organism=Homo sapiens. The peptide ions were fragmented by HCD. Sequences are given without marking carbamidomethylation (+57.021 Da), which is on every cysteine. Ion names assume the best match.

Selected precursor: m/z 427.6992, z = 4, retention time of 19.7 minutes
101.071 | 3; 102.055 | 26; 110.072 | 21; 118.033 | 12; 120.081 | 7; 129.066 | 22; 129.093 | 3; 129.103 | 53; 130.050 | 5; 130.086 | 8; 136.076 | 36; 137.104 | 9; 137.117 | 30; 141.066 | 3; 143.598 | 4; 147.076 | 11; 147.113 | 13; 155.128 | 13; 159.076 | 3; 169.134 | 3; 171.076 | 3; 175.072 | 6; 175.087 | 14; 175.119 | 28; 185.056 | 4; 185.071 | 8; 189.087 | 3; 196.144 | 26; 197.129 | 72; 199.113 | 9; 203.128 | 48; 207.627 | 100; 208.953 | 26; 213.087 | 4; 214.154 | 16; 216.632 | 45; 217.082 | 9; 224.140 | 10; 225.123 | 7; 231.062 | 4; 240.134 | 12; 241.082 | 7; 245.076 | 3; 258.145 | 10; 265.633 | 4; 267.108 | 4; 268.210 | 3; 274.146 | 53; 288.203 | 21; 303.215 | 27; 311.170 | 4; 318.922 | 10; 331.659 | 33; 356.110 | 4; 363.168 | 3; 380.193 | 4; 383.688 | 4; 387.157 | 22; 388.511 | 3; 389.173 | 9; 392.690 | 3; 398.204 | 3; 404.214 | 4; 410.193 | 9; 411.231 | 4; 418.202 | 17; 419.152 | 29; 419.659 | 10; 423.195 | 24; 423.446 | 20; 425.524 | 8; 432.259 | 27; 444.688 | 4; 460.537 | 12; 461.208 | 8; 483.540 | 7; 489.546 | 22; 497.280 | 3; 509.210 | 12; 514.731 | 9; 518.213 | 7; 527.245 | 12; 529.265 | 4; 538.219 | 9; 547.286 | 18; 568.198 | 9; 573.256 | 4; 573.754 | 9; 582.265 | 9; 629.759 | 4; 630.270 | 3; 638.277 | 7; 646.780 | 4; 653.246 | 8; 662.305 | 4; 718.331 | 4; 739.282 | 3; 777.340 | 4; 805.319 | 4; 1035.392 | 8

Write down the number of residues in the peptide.
Residue count: 14.

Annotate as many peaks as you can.
175.119 (y1) | 303.215 (y2) | 432.259 (y3) | 216.632 (y3(2+)) | 547.286 (y4) | 274.146 (y4(2+)) | 662.305 (y5) | 331.659 (y5(2+)) | 777.340 (y6) | 389.173 (y6(2+)) | 518.213 (y8(2+)) | 582.265 (y9(2+)) | 388.511 (y9(3+)) | 646.780 (y10(2+)) | 460.537 (y11(3+)) | 489.546 (y12(3+)) | 527.245 (y13(3+)) | 143.598 (y2-17(2+)) | 207.627 (y3-18(2+)) | 265.633 (y4-17(2+)) | 444.688 (y7-18(2+)) | 509.210 (y8-18(2+)) | 573.256 (y9-18(2+)) | 573.754 (y9-17(2+)) | 638.277 (y10-17(2+)) | 224.140 (b2-18) | 225.123 (b2-17) | 311.170 (b3-18) | 398.204 (b4-18) | 392.690 (b7-18(2+)) | 514.731 (b9-18(2+)) | 629.759 (b11-18(2+)) | 101.071 (a1) | 214.154 (a2) | 423.195 (precursor-18(4+)) | 423.446 (precursor-17(4+)) | 147.076 (int SS-28) | 175.072 (int SS) | 189.087 (int SE-28) | 217.082 (int SE) | 231.062 (int DD) | 240.134 (int EK-18) | 245.076 (int ED) | 258.145 (int EK) | 102.055 (imm E)

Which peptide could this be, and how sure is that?
QISSEKEEDDN[+0.9840]EKR
Probability correct: 0.99

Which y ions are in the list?
y1, y2, y3, y4, y5, y6, y8, y9, y10, y11, y12 and y13.

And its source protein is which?
Protein CDV3 homolog (CDV3, Q9UKY7), residues 104 to 117.

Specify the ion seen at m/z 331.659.
The identity of the m/z 331.659 peak is y5(2+): the last 5 residues (DNEKR), charge 2+.

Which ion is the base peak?
Ion y3-18(2+) is the peak at m/z 207.627: the last 3 residues (EKR), charge 2+ after loss of water.